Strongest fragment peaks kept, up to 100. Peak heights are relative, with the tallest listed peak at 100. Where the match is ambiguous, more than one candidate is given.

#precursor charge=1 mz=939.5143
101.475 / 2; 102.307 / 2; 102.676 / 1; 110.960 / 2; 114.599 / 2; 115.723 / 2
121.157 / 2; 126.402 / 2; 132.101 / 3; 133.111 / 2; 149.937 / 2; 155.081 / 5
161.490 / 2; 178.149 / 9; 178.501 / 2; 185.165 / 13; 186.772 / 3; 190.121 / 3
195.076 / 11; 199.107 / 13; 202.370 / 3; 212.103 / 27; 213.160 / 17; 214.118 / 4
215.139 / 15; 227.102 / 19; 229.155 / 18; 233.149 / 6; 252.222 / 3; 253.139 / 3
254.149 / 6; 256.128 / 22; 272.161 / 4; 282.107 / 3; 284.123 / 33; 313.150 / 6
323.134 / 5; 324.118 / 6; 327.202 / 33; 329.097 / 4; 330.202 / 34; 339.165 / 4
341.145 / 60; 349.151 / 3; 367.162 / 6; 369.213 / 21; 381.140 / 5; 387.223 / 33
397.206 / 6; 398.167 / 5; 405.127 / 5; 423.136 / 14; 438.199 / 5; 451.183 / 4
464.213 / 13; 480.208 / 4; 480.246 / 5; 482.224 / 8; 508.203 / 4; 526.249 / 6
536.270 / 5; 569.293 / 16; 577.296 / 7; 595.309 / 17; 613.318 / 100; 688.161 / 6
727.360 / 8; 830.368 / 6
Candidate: LVNPEGPTL, secure, 99%
Modified residues: none; Monoisotopic mass: 938.5073 Da; Mass error: -0.3 ppm; Species: Homo sapiens; Observed mass: 938.507 Da; Order not shown by the fragments: L1-V2, P4-E5
Annotation:
613.318,y6
341.145,internal NPE
330.202,y3
327.202,b3
387.223,y4
284.123,internal PEG
256.128,internal GPT
369.213,y4-H2O
213.160,b2
595.309,y6-H2O
215.139,y2-H2O
185.165,a2
482.224,internal PEGPT
727.360,y7
233.149,y2
398.167,internal NPEG
536.270,b5-NH3
323.134,internal NPE-H2O
132.101,y1

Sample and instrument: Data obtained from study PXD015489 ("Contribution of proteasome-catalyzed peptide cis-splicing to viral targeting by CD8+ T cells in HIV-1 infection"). Species of origin: Homo sapiens. Sample conditions: strain: CD4.221 HLA-C*03:03 transfectant; material: B cell line cells; treatment: HIV-1 NL4-3 infection; extract: HLA class I-bound peptides (W6/32 immunoprecipitation). Digestion: none; peptides measured without protease treatment. Spectra from Orbitrap Fusion Lumos.